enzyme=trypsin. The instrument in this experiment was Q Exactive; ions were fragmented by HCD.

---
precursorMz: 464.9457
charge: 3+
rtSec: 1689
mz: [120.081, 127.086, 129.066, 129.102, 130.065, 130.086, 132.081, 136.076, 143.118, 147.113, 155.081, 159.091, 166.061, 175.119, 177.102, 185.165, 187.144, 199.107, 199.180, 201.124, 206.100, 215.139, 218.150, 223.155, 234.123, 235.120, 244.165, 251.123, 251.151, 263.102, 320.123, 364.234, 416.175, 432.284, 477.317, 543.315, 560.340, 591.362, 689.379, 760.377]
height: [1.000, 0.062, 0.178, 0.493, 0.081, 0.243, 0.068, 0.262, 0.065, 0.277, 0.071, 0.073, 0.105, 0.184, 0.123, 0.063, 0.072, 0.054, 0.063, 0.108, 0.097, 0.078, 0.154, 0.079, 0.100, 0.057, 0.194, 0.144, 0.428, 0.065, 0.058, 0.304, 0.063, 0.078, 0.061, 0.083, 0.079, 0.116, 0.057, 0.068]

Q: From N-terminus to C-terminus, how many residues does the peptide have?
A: It has 12 residues.

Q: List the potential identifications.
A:
#1 IHIINLEQTLAK, probability 99%

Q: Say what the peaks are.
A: 129.102 y1-H2O, 130.086 y1-NH3, 147.113 y1, 201.124 y2-NH3, 218.150 y2, 223.155 a2, 251.151 b2, 364.234 b3, 432.284 y4, 477.317 b4, 543.315 y5-NH3, 560.340 y5, 591.362 b5, 689.379 y6

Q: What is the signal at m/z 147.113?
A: The annotation at m/z 147.113 is y1, which stands for the last residue (K), charge 1+.